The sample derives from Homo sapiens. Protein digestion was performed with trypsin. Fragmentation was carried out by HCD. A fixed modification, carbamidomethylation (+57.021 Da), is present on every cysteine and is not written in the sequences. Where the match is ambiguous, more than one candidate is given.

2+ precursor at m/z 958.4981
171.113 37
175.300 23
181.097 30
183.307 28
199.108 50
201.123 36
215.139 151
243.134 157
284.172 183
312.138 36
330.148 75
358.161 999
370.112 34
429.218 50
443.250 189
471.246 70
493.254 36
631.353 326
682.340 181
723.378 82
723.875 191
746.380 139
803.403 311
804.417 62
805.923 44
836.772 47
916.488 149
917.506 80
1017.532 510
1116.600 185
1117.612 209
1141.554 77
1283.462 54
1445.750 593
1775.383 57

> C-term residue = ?
Lysine (K)

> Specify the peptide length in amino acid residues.
A total of 17 residues.

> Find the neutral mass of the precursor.
Using (m/z − 1.00728) × 2, the mass is 1914.982 Da.

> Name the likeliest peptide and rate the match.
* IEDLPTMVTLGN[Deamidated]SFLHK	near certain

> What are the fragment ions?
171.113 (internal LG) | 181.097 (internal PT-H2O) | 199.108 (internal PT) | 201.123 (internal VT) | 215.139 (a2+) | 243.134 (b2+) | 284.172 (y2+) | 312.138 (internal PTM-H2O) | 330.148 (internal PTM) | 358.161 (b3+) | 429.218 (internal PTMV) | 443.250 (a4+) | 471.246 (b4+) | 631.353 (y5+) | 723.378 (y13++) | 746.380 (y6+) | 803.403 (y7+) | 916.488 (y8+) | 1017.532 (y9+) | 1116.600 (y10+) | 1117.612 (y10+ 13C) | 1445.750 (y13+)

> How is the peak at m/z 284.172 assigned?
m/z 284.172 is assigned as y2+, that is, the last 2 residues (HK), charge 1+.